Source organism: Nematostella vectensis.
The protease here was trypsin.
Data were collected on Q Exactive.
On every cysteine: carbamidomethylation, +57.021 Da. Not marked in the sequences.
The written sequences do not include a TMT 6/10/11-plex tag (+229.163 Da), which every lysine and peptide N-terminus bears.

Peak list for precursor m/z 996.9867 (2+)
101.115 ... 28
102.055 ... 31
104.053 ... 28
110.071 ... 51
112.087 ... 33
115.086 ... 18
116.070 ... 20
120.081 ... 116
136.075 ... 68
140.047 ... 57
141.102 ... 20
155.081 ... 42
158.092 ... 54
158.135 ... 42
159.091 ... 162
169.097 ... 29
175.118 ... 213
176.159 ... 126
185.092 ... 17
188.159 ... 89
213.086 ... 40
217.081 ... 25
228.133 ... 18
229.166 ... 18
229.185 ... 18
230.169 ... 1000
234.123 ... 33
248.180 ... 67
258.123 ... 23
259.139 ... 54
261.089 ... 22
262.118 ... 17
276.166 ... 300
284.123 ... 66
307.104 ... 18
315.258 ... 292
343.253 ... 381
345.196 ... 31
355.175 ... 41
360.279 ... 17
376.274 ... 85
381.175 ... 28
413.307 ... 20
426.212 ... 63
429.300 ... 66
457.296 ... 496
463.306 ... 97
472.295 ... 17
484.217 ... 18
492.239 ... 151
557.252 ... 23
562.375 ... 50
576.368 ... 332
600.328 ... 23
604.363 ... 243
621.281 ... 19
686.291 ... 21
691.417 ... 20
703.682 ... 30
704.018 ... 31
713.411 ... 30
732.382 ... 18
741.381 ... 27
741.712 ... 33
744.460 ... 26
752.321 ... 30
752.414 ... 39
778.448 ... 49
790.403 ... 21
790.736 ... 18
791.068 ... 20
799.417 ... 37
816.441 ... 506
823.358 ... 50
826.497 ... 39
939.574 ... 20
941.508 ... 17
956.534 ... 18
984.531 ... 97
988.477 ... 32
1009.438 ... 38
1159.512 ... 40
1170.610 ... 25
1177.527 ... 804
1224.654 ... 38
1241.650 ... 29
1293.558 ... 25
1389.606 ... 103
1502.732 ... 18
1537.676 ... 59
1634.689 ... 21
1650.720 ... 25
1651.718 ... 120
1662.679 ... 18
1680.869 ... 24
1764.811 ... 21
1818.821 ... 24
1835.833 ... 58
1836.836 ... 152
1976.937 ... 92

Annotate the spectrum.
175.118 -> y1, 276.166 -> y2, 492.239 -> y4, 621.281 -> y5, 752.321 -> y6, 823.358 -> y7, 1009.438 -> y8, 1177.527 -> y10, 1389.606 -> y12, 1650.720 -> y14, 343.253 -> b1, 457.296 -> b2, 604.363 -> b3, 816.441 -> b5, 984.531 -> b7, 1170.610 -> b8, 1241.650 -> b9, 158.092 -> y1-NH3, 259.139 -> y2-NH3, 1159.512 -> y10-H2O, 799.417 -> b5-NH3, 315.258 -> a1, 429.300 -> a2, 576.368 -> a3, 956.534 -> a7, 988.477 -> parent-NH3++, 141.102 -> internal-PA-CO, 169.097 -> internal-PA, 185.092 -> internal-PD-CO, 213.086 -> internal-PD, 217.081 -> internal-ES, 234.123 -> internal-NF-CO, 258.123 -> internal-AW, 261.089 -> internal-ME, 262.118 -> internal-NF, 284.123 -> internal-DPA, 355.175 -> internal-PAW, 381.175 -> internal-PDPA, 426.212 -> internal-PAWA, 557.252 -> internal-PAWAM, 686.291 -> internal-PAWAME, 102.055 -> immonium E, 104.053 -> immonium M, 112.087 -> immonium R-NH3, 120.081 -> immonium F, 159.091 -> immonium W, 230.169 -> cleaved tag

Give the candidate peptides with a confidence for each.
{"INFPDPAWAMESETR": "firm, 99%"}

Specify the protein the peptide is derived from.
Ubiquinone biosynthesis monooxygenase COQ6, mitochondrial (NEMVEDRAFT_v1g182839, A7RWT5), residues 175 to 189.

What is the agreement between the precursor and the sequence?
theoretical_mz=996.9880; error=-1.3 ppm.

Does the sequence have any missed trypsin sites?
The peptide contains none.